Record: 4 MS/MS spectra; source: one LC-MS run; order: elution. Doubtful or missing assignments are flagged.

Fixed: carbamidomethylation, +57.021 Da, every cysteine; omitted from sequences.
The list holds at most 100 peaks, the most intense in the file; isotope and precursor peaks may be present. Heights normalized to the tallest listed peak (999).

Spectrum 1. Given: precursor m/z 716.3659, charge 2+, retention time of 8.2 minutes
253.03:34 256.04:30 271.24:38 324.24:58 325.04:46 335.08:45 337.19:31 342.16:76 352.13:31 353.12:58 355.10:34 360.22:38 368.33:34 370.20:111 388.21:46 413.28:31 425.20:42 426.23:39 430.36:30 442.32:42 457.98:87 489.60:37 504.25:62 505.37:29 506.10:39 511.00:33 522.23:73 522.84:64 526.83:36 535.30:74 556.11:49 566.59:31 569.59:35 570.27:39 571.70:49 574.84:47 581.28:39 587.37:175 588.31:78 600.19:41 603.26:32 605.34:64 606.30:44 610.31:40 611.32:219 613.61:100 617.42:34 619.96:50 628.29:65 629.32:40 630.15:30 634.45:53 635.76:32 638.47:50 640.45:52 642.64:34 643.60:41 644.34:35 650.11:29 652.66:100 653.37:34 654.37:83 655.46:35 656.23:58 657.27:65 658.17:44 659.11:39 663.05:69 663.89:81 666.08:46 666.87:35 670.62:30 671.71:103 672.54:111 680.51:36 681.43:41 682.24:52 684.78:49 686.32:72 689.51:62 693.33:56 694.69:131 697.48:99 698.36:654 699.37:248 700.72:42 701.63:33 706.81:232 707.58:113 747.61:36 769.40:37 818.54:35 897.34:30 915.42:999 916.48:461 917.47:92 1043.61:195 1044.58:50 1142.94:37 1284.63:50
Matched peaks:
b4-H2O 271.24
a5 360.22
b5-H2O 370.20
b5 388.21
y5 504.25
y6-H2O 587.37
y6 605.34
b7 613.61
p-H2O 2+ 706.81
y9 818.54
y10 915.42
y10 isotope 916.48
y11 1043.61
y11 isotope 1044.58
b15 1284.63
Likeliest peptide: GGSSVKPAAATGGNEK as its M+1 isotope [99%]
Modifications: none | Bonds covered: 6 of 15 | Observed mass: 1430.717 Da (M+1 peak) | Order taken from the database: G1-V5, G12-E15

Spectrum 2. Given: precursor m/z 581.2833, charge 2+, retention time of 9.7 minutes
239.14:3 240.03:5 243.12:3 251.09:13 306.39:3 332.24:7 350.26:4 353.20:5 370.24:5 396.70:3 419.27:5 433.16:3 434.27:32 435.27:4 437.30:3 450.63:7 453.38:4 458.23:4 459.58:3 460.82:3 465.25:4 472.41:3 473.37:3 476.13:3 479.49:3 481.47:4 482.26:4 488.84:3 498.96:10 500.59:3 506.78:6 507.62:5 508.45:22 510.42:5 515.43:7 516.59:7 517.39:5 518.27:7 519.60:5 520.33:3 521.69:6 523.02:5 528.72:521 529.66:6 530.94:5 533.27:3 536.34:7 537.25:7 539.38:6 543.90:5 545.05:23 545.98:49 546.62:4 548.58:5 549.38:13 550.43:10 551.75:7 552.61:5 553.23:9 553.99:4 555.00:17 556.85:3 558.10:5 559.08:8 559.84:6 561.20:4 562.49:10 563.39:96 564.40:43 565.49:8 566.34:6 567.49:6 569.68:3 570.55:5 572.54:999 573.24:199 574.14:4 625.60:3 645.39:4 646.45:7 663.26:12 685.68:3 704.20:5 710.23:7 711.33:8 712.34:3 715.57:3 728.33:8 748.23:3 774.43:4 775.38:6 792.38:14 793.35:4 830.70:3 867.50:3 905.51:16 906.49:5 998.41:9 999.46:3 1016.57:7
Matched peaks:
y3 434.27
y3 isotope 435.27
p-H2O 2+ 572.54
p-NH3 2+ 573.24
Likeliest peptide: QQIENDRMK [90%]
Modifications: none | Bonds covered: 1 of 8 | Observed mass: 1160.552 Da | Order taken from the database: Q1-D6, R7-K9

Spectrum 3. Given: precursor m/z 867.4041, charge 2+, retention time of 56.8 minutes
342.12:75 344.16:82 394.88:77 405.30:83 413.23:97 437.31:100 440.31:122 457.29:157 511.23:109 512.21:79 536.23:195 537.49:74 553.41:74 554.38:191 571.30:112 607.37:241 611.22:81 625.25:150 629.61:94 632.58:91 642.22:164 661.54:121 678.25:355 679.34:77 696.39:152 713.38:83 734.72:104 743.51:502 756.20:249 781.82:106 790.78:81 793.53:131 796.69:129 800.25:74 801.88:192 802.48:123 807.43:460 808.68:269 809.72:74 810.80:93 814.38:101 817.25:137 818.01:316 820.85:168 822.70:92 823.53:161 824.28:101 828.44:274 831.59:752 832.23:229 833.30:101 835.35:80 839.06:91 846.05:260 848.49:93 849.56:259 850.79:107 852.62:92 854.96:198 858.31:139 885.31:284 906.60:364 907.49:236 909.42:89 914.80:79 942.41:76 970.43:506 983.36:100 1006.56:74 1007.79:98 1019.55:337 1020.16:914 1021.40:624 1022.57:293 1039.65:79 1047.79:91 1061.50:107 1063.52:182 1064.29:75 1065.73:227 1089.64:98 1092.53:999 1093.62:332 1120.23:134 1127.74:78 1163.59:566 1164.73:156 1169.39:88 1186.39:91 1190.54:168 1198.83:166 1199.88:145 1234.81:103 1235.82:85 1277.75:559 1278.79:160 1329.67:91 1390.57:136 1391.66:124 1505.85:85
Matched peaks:
b3 344.16
y3 405.30
b4 457.29
y4 536.23
b5-H2O 553.41
b5 571.30
y5 607.37
b6-NH3 625.25
b6 642.22
y6 678.25
y6 isotope 679.34
b7 713.38
b14 2+ 743.51
y15 2+ 801.88
y7 807.43
b8 828.44
p-H2O 2+ 858.31
y8 906.60
y8 isotope 907.49
b9-H2O 909.42
b10-NH3 1039.65
y10 1092.53
y10 isotope 1093.62
b11 1127.74
y11 1163.59
y11 isotope 1164.73
y12 1277.75
y12 isotope 1278.79
b13 1329.67
y13 1390.57
y13 isotope 1391.66
y14 1505.85
Likeliest peptide: MPDLNAADVEAAMRMV [99%]
Modifications: none | Bonds covered: 14 of 15 | Observed mass: 1732.794 Da | Order taken from the database: M15-V16

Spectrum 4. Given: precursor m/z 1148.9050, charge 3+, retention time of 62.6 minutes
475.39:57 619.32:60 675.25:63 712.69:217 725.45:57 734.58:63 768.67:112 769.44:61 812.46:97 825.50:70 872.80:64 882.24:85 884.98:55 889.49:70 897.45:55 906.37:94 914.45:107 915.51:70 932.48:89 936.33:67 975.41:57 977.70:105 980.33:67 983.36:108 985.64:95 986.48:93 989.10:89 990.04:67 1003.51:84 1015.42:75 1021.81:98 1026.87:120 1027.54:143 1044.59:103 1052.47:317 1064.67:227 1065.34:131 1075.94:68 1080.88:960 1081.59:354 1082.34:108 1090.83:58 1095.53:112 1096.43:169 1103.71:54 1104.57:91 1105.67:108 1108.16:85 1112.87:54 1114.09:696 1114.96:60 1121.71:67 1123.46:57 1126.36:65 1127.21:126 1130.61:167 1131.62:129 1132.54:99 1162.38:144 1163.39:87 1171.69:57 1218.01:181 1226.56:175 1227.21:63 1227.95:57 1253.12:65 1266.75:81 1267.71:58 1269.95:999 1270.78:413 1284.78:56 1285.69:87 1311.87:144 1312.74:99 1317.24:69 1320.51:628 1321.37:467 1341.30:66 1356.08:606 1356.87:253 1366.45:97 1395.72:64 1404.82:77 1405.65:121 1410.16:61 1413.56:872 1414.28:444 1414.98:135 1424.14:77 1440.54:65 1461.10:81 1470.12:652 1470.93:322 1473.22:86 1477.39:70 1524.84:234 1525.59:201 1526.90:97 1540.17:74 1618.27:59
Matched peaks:
b5 619.32
y6 725.45
y7 812.46
y15 2+ 825.50
y16 2+ 882.24
b8 906.37
b9-H2O 975.41
y19 2+ 1052.47
y20 2+ 1080.88
y10 1095.53
b10-NH3 1104.57
y22 2+ 1226.56
y23 2+ 1269.95
y24-H2O 2+ 1311.87
b24 2+ 1317.24
y24 2+ 1320.51
y25 2+ 1356.08
y26 2+ 1413.56
y27 2+ 1470.12
y28 2+ 1526.90
Likeliest peptide: YDNLLDATSQYGPQ[Deamidated]DLLLGRDGLISTGYWAK [75%]; or YDNLLDATSQ[Deamidated]YGPQDLLLGRDGLISTGYWAK [10%]
The peaks do not settle the modification site.
Observed mass: 3443.693 Da

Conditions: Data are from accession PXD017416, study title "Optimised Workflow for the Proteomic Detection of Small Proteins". Species sampled: Bacillus subtilis subsp. subtilis str. 168. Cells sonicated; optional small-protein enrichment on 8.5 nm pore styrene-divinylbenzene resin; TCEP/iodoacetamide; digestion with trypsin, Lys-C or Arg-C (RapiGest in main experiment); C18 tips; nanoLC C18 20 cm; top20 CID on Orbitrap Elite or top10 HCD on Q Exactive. Recorded for this sample: strain: 168 trp+; material: cells (intracellular proteins); extract: Lys-C digest; method: LTQ Orbitrap Elite, CID. The proteins underwent trypsin digestion. Fragmentation: CID. Expect fragment mass errors of up to 0.5 m/z.